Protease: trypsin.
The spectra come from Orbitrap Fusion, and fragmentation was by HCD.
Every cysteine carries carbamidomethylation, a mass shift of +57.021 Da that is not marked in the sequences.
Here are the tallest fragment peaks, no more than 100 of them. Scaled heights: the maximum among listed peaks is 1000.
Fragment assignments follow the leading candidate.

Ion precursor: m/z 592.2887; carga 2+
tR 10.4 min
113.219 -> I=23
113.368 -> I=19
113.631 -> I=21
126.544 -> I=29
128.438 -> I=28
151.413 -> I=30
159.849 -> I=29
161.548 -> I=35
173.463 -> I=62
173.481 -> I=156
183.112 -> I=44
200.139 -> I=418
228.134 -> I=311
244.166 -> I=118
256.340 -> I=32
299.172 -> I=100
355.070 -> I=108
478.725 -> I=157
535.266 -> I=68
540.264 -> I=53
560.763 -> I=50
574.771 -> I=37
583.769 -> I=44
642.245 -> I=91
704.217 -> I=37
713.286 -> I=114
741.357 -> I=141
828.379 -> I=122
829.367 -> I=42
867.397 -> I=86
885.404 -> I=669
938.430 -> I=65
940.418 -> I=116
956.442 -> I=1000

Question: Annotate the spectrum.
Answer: 956.442 y10, 885.404 y9, 200.139 a2, 228.134 b2, 478.725 y10²⁺, 741.357 y7, 828.379 y8, 244.166 y2, 940.418 b10, 299.172 b3, 867.397 y9-H2O, 535.266 y11²⁺, 938.430 y10-H2O

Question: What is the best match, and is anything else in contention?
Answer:
* NLAGSGSHSEPK	high, 99%

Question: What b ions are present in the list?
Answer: b2, b3 and b10.

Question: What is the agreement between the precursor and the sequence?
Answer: -0.1 ppm, based on a calculated m/z of 592.2887.

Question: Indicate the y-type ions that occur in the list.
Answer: y2, y7, y8, y9, y10 and y11.

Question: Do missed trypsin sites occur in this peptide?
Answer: It has none.